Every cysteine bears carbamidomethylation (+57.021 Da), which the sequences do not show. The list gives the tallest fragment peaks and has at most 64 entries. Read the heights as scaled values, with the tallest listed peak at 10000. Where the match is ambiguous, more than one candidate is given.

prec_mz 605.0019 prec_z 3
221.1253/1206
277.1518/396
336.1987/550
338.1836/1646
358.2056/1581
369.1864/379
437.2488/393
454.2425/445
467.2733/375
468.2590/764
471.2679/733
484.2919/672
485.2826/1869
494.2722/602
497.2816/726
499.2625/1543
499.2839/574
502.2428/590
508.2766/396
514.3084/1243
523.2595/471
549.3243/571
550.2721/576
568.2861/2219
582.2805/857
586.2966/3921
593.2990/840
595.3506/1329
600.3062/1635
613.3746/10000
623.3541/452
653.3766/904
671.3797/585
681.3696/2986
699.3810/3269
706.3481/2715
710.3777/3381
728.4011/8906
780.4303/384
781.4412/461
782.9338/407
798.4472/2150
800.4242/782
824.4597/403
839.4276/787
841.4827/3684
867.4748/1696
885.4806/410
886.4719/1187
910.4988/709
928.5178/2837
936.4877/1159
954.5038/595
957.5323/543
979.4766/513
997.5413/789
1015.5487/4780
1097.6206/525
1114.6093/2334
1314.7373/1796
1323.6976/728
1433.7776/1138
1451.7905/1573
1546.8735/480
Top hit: TFLHSIVSSLDVRPNK
How sure: near certain, 99%
Formula: C81H133N23O24 | Matched intensity: 71% | Cleavages seen: 12 of 15 | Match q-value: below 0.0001
Peak annotations: 221.1253 [a2], 338.1836 [int LHS], 358.2056 [y3], 437.2488 [int HSIV], 467.2733 [int VRPN], 471.2679 [a4], 497.2816 [y4-NH3], 499.2625 [b4], 508.2766 [y9^2], 514.3084 [y4], 568.2861 [b5-H2O], 586.2966 [b5], 613.3746 [y5], 671.3797 [a6], 681.3696 [b6-H2O], 699.3810 [b6], 728.4011 [y6], 780.4303 [b7-H2O], 782.9338 [y14^2], 798.4472 [b7], 824.4597 [y7-NH3], 841.4827 [y7], 867.4748 [b8-H2O], 885.4806 [b8], 910.4988 [y8-H2O], 928.5178 [y8], 954.5038 [b9-H2O], 997.5413 [y9-H2O], 1015.5487 [y9], 1114.6093 [y10], 1314.7373 [y12], 1433.7776 [y13-H2O], 1451.7905 [y13], 1546.8735 [y14-H2O]

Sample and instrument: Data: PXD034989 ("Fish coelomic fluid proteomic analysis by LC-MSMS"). Enzymatic digestion was performed using trypsin. Acquisition was done on timsTOF Pro.